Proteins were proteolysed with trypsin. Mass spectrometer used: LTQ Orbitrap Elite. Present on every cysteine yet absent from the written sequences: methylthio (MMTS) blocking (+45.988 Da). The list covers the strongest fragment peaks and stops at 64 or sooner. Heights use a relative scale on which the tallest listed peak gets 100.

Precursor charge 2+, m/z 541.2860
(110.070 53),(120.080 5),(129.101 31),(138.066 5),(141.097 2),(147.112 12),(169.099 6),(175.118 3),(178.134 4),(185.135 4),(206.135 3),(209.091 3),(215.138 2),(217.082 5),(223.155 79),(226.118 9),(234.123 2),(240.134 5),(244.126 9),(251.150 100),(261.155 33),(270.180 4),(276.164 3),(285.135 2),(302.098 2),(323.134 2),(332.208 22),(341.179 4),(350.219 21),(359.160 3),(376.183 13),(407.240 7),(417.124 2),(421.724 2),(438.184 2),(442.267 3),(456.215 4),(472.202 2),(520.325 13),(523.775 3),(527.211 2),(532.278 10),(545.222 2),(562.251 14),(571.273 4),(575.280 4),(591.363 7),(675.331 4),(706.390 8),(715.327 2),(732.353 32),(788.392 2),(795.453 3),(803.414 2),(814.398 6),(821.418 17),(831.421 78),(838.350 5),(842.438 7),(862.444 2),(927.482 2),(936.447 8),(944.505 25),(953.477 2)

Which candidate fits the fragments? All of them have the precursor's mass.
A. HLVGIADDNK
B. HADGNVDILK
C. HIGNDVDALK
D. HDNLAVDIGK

HLVGIADDNK, choice A.

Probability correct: 99%
Assignments: {"imm(H)": 110.070, "y1-H2O": 129.101, "y1": 147.112, "a2": 223.155, "y2-NH3": 244.126, "b2": 251.150, "y2": 261.155, "internal LVG": 270.180, "internal ADD": 302.098, "b3-H2O": 332.208, "b3": 350.219, "y3-NH3": 359.160, "y3": 376.183, "b4": 407.240, "b5": 520.325, "precursor-H2O²⁺": 532.278, "y5-NH3": 545.222, "y5": 562.251, "b6": 591.363, "y6": 675.331, "b7": 706.390, "y7-NH3": 715.327, "y7": 732.353, "y8-NH3": 814.398, "b8": 821.418, "y8": 831.421, "y9-NH3": 927.482, "y9": 944.505}